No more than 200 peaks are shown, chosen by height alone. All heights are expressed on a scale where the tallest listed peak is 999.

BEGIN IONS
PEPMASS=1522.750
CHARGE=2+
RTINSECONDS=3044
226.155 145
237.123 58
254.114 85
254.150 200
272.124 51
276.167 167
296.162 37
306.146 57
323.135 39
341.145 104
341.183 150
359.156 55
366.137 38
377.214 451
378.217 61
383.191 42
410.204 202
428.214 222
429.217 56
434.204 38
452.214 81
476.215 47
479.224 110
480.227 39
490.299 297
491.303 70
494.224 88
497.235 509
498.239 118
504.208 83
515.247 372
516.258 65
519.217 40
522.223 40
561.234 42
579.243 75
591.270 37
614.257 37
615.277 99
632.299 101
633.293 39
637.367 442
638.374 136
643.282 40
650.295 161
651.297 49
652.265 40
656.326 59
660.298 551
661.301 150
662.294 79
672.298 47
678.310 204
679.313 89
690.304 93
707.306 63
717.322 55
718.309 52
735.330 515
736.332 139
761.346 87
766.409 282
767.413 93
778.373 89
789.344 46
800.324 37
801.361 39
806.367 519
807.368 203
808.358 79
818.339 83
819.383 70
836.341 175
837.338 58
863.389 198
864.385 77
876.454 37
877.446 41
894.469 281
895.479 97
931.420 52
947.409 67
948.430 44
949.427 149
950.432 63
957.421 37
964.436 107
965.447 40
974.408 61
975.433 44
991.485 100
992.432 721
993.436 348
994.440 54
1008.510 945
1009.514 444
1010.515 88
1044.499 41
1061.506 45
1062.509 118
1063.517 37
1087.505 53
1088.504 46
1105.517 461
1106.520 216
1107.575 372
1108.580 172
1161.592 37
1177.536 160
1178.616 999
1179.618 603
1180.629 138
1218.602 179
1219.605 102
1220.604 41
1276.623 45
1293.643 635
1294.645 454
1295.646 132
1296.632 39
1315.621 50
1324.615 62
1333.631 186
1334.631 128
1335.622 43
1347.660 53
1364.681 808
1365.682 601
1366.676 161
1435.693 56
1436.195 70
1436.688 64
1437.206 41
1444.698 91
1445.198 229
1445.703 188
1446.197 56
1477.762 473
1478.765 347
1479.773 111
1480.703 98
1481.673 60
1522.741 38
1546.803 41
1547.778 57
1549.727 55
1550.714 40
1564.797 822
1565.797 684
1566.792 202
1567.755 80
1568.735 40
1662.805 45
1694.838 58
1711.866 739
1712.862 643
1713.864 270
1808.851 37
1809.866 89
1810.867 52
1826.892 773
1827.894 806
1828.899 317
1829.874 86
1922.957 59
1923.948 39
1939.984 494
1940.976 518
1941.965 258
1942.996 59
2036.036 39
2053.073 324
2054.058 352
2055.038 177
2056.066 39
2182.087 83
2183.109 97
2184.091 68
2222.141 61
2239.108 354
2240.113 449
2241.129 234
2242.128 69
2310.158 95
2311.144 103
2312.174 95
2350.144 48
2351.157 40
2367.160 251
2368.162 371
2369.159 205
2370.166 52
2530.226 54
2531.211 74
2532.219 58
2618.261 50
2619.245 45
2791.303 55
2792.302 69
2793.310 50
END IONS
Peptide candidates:
* [+57.0215]-VPSSSYGAGELLDFSLADAVNQEFLTTR, probability 80%
Interpreted peaks: a2 = 226.155, internal PSS-H2O = 254.114, b2 = 254.150, internal PSS = 272.124, y2 = 276.167, b3 = 341.183, internal PSSS = 359.156, y3 = 377.214, y3+i = 378.217, b4-H2O = 410.204, b4 = 428.214, b4+i = 429.217, y4 = 490.299, y4+i = 491.303, b5-H2O = 497.235, b5-H2O+i = 498.239, b5 = 515.247, internal NQEF = 519.217, internal PSSSY = 522.223, internal PSSSYG = 579.243, y5 = 637.367, y5+i = 638.374, b6-H2O = 660.298, b6-H2O+i = 661.301, b6 = 678.310, b6+i = 679.313, b7-H2O = 717.322, b7 = 735.330, b7+i = 736.332, y6 = 766.409, y6+i = 767.413, a8 = 778.373, b8 = 806.367, b8+i = 807.368, b9 = 863.389, b9+i = 864.385, y7-H2O = 876.454, y7-NH3 = 877.446, y7 = 894.469, y7+i = 895.479, a10 = 964.436, a10+i = 965.447, y8-NH3 = 991.485, b10 = 992.432, b10+i = 993.436, b10+2i = 994.440, y8 = 1008.510, y8+i = 1009.514, y8+2i = 1010.515, b11-H2O = 1087.505, b11-H2O+i = 1088.504, b11 = 1105.517, b11+i = 1106.520, y9 = 1107.575, y9+i = 1108.580, y10-NH3 = 1161.592, y10 = 1178.616, y10+i = 1179.618, y10+2i = 1180.629, b12 = 1218.602, b12+i = 1219.605, b12+2i = 1220.604, y11-NH3 = 1276.623, y11 = 1293.643, y11+i = 1294.645, y11+2i = 1295.646, b13-H2O = 1315.621, b13 = 1333.631, b13+i = 1334.631, y12-NH3 = 1347.660, y12 = 1364.681, y12+i = 1365.682, y12+2i = 1366.676, y27-H2O^2 = 1435.693, y27-H2O^2+i = 1436.195, y27-H2O^2+2i = 1436.688, y27^2 = 1444.698, y27^2+i = 1445.198, y27^2+2i = 1445.703, y27^2+3i = 1446.197, y13 = 1477.762, y13+i = 1478.765, y13+2i = 1479.773, b14 = 1480.703, prec^2 = 1522.741, y14-NH3 = 1547.778, b15-H2O = 1549.727, y14 = 1564.797, y14+i = 1565.797, y14+2i = 1566.792, b16-H2O = 1662.805, y15-NH3 = 1694.838, y15 = 1711.866, y15+i = 1712.862, y15+2i = 1713.864, y16-NH3 = 1809.866, y16-NH3+i = 1810.867, y16 = 1826.892, y16+i = 1827.894, y16+2i = 1828.899, y17-NH3 = 1922.957, y17-NH3+i = 1923.948, y17 = 1939.984, y17+i = 1940.976, y17+2i = 1941.965, y18-NH3 = 2036.036, y18 = 2053.073, y19 = 2182.087, y20 = 2239.108, y20+i = 2240.113, y20+2i = 2241.129, y20+3i = 2242.128, y21 = 2310.158, y21+i = 2311.144, y22-NH3 = 2350.144, y22-NH3+i = 2351.157, y23 = 2530.226, y23+i = 2531.211, y23+2i = 2532.219

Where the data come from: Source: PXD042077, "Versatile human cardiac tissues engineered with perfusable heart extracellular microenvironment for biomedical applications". The specimen is from Sus scrofa domesticus. Sample details: material: decellularized heart extracellular matrix hydrogel. Proteolytic enzyme: trypsin. Spectra from Q Exactive HF, fragmentation method HCD.